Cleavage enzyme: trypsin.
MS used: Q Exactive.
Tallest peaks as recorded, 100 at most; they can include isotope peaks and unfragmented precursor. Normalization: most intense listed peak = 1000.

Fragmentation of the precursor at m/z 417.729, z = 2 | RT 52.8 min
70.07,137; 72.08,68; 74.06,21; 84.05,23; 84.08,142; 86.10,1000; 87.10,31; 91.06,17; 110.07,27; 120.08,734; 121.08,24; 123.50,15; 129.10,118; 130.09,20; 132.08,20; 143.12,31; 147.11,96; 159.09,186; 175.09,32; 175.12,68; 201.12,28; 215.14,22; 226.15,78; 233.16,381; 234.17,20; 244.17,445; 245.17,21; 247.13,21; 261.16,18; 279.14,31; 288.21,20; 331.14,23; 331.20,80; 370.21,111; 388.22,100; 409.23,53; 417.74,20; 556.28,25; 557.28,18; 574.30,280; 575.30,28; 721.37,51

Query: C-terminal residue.
Lysine [K].

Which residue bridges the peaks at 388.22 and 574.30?
The residue matching the gap of 186.08 is tryptophan (W), residue mass 186.08.

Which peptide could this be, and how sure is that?
LFWGSPK
Estimated probability: 99%

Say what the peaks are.
ion	m/z
y_1 +K	147.11
y_2 +P	244.17
y_3 +S	331.20
y_4 +G	388.22
y_5 +W	574.30
b_2 +LF	261.16
y_1-H2O	129.10
y_1-NH3	130.09
y_2-H2O	226.15
y_4-H2O	370.21
y_5-H2O	556.28
y_5-NH3²⁺	279.14
a_2	233.16
internal WGS	331.14
Imm-P	70.07
Imm-K-NH3	84.08
Imm-L/I	86.10
Imm-F	120.08
Imm-W	159.09
Imm-L/I iso1	87.10
Imm-F iso1	121.08
a_2 iso1	234.17
y_2 iso1	245.17
y_5-H2O iso1	557.28
y_5 iso1	575.30

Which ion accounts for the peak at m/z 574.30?
The annotation at m/z 574.30 is y_5, which stands for the last 5 residues (WGSPK), charge 1+.

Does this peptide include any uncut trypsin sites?
No, none.

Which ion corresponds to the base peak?
Peak m/z 86.10 -> Imm-L/I: the immonium ion of leucine or isoleucine.